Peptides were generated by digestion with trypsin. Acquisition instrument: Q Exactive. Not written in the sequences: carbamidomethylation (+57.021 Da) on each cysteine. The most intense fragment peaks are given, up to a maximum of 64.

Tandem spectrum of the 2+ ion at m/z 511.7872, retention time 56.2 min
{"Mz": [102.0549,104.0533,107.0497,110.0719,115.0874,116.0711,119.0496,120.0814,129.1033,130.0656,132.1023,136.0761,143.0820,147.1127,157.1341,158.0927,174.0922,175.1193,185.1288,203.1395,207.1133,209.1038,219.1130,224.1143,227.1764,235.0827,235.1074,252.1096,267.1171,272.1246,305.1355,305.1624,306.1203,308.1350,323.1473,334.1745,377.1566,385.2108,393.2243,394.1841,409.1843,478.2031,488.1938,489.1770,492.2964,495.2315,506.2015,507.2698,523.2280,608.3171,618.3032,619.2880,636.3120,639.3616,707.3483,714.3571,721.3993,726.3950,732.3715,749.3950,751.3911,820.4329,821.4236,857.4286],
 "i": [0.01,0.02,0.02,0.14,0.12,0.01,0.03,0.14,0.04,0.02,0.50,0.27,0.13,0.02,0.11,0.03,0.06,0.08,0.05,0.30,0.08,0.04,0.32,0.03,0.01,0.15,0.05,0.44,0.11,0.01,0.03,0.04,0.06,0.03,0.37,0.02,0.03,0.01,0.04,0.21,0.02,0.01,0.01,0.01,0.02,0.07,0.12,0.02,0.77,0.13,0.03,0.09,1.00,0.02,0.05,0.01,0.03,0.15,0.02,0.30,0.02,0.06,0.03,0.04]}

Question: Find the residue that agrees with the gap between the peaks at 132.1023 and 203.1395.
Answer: Measured gap 71.0372 versus residue mass 71.0371: a match to alanine (A).

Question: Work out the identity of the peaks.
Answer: y(1) at 132.1023, y(2) at 203.1395, b(2) at 252.1096, b(3) at 323.1473, b(4) at 394.1841, b(5) at 523.2280, b(6) at 636.3120, b(7) at 749.3950, b(8) at 820.4329, y(2)-H2O at 185.1288, b(2)-NH3 at 235.0827, b(3)-H2O at 305.1355, b(3)-NH3 at 306.1203, b(4)-NH3 at 377.1566, b(5)-NH3 at 506.2015, b(6)-H2O at 618.3032, b(6)-NH3 at 619.2880, b(7)-NH3 at 732.3715, a(2) at 224.1143, a(5) at 495.2315, a(6) at 608.3171, a(7) at 721.3993, int AA-CO at 115.0874, int AA at 143.0820, int HA at 209.1038, int IL at 227.1764, int AAE at 272.1246, int AAEI at 385.2108, int HAAE at 409.1843, imm. E at 102.0549, imm. H at 110.0719

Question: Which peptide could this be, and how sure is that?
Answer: NHAAEILAAL, probability 99%
Probably co-isolated: YMSFVAFR (2+, m/z 510.75): y(1) at 175.1193, y(3) at 393.2243, y(4) at 492.2964, y(5) at 639.3616, y(6) at 726.3950